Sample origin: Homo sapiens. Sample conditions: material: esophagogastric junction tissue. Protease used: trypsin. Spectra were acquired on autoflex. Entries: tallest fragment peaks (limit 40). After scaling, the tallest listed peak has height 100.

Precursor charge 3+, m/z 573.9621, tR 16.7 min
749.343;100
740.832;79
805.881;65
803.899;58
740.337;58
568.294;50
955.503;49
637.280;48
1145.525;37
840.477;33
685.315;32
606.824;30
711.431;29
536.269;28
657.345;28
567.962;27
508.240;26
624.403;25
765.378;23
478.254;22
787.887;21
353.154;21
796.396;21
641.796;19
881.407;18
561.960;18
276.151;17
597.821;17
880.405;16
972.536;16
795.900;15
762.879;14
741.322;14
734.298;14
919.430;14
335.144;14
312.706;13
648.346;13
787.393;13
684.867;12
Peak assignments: y2 = 276.151; y4 = 508.240; prec-H2O^3 = 567.962; y10^2 = 568.294; b11-H2O^2 = 597.821; b11^2 = 606.824; b12-H2O^2 = 648.346; b12^2 = 657.345; b14^2 = 787.393
Putative peptide: SLMPRTLDGQITMEK
Match confidence: probable
Calculated monoisotopic mass: 1718.8695 Da
Share of listed intensity explained: 19%
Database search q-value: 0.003
Protein match: Heparan sulfate glucosamine 3-O-sulfotransferase 6 (HS3ST6, Q96QI5)
Position in protein: 139-153
Protein's organism: Homo sapiens
Neutral mass: 1718.864 Da